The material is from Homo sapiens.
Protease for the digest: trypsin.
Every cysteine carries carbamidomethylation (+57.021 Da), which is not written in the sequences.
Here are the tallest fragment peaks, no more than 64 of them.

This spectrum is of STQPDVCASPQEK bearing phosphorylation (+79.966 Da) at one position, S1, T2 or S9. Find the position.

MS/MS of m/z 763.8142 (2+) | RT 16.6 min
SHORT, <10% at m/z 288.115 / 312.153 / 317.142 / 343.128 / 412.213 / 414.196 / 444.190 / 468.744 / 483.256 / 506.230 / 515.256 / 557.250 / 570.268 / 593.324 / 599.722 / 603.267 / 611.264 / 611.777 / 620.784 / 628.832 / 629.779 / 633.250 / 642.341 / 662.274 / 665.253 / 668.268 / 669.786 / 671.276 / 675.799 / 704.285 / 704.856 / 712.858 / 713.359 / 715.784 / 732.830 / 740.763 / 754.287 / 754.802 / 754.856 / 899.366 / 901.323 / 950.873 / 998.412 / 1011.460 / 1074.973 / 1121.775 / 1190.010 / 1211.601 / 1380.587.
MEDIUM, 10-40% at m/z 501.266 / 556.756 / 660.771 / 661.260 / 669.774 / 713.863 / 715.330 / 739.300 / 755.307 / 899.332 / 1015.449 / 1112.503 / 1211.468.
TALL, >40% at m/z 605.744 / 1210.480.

On the basis of y10++ at 605.744, y7 at 899.332 and y10 at 1210.480, the site that fits is S9, not T2. y10++ at 605.744, y7 at 899.332 and y10 at 1210.480 can be explained by S9 but not by S1. The modified site is S9, giving STQPDVCAS[+79.9663]PQEK.

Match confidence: firm, 99%
Fragment annotation: 501.266 is y4, 668.268 is y5, 739.300 is y6, 899.332 is y7, 998.412 is y8, 1210.480 is y10, 605.744 is y10++, 669.774 is y11++, 317.142 is b3, 414.196 is b4, 483.256 is y4-H2O, 1015.449 is y9-H3PO4, 1112.503 is y10-H3PO4, 556.756 is y10-H3PO4++, 620.784 is y11-H3PO4++, 660.771 is y11-H2O++, 661.260 is y11-NH3++, 611.264 is b6-NH3, 754.802 is parent-H2O++, 755.307 is parent-NH3++, 312.153 is internal-PDV